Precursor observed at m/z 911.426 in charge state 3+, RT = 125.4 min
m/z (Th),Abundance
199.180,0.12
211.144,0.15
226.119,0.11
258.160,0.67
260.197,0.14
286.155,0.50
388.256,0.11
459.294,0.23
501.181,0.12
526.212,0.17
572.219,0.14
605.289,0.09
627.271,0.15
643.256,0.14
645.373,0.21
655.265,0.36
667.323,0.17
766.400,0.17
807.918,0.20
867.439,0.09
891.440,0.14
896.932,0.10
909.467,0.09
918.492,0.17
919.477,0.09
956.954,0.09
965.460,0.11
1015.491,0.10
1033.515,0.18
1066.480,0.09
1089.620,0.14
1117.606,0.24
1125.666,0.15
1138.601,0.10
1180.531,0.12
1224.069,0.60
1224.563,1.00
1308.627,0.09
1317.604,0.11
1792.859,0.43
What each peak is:
260.197  y2
388.256  y3
459.294  y4
645.373  y5
918.492  y7
1033.515  y8
1792.859  y14
896.932  y14²⁺
965.460  y15²⁺
1224.069  y20²⁺
286.155  b2
956.954  y15-NH3²⁺
258.160  a2
226.119  internal PQ
1224.563  y20²⁺ isotope
Rank 1: VWSTDDVHPQEEYLDC[+57.0215]LWAQIK, probability 0.90
Mods: carbamidomethylation on C16; Monoisotopic mass: 2731.2588 Da; Intensity explained: 57%; Cleavages seen: 9 of 21; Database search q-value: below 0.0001; Taxon: Nematostella vectensis

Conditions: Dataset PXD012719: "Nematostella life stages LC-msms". Sample source (organism): Nematostella vectensis. Protein digestion was performed with trypsin. The instrument was Q Exactive, and the fragmentation method was HCD.